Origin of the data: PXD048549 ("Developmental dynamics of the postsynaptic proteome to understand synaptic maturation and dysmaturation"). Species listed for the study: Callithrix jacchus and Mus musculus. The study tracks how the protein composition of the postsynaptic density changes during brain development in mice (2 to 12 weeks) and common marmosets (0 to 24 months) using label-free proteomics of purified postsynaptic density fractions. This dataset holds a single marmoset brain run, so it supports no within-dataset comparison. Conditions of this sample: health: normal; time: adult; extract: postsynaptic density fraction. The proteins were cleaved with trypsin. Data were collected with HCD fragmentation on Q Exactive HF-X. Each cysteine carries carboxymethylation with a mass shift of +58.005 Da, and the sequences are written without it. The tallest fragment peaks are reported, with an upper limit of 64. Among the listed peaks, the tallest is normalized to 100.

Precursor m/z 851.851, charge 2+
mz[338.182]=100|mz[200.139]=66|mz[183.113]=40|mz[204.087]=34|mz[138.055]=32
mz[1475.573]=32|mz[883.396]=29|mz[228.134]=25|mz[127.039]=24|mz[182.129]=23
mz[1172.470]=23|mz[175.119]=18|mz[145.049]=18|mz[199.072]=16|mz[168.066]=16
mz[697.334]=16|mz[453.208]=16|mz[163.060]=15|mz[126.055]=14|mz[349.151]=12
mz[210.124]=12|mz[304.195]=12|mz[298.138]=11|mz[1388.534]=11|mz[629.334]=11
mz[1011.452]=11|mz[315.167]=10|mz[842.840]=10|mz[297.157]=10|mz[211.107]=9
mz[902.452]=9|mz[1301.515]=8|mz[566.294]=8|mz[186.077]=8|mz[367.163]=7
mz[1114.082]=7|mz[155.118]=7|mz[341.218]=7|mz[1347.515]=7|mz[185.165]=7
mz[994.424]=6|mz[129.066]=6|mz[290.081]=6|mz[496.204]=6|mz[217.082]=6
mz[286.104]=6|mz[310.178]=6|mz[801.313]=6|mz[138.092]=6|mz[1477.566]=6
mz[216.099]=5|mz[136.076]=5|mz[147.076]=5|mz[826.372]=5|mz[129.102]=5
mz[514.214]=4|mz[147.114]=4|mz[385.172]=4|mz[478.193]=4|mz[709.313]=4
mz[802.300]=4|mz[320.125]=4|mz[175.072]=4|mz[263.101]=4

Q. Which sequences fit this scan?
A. QVSSECQGEMLDYR (confidence 90%)

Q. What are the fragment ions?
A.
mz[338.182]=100 y2|mz[200.139]=66 a2|mz[183.113]=40 n/a|mz[204.087]=34 n/a|mz[138.055]=32 n/a
mz[1475.573]=32 y12|mz[883.396]=29 y7|mz[228.134]=25 b2|mz[127.039]=24 n/a|mz[182.129]=23 n/a
mz[1172.470]=23 y9|mz[175.119]=18 y1|mz[145.049]=18 n/a|mz[199.072]=16 SE-H2O internal|mz[168.066]=16 n/a
mz[697.334]=16 y5|mz[453.208]=16 y3|mz[163.060]=15 n/a|mz[126.055]=14 n/a|mz[349.151]=12 n/a
mz[210.124]=12 b2-H2O|mz[304.195]=12 n/a|mz[298.138]=11 b3-NH3|mz[1388.534]=11 y11|mz[629.334]=11 n/a
mz[1011.452]=11 y8|mz[315.167]=10 b3|mz[842.840]=10 p-H2O++|mz[297.157]=10 b3-H2O|mz[211.107]=9 b2-NH3
mz[902.452]=9 n/a|mz[1301.515]=8 y10|mz[566.294]=8 y4|mz[186.077]=8 n/a|mz[367.163]=7 n/a
mz[1114.082]=7 n/a|mz[155.118]=7 n/a|mz[341.218]=7 n/a|mz[1347.515]=7 b12-H2O|mz[185.165]=7 n/a
mz[994.424]=6 y8-NH3|mz[129.066]=6 n/a|mz[290.081]=6 CQ internal|mz[496.204]=6 n/a|mz[217.082]=6 SE internal
mz[286.104]=6 n/a|mz[310.178]=6 n/a|mz[801.313]=6 n/a|mz[138.092]=6 n/a|mz[1477.566]=6 n/a
mz[216.099]=5 n/a|mz[136.076]=5 immonium Y|mz[147.076]=5 SS-CO internal|mz[826.372]=5 y6|mz[129.102]=5 n/a
mz[514.214]=4 b5-NH3|mz[147.114]=4 n/a|mz[385.172]=4 b4-NH3|mz[478.193]=4 n/a|mz[709.313]=4 n/a
mz[802.300]=4 b7-H2O|mz[320.125]=4 n/a|mz[175.072]=4 SS internal|mz[263.101]=4 n/a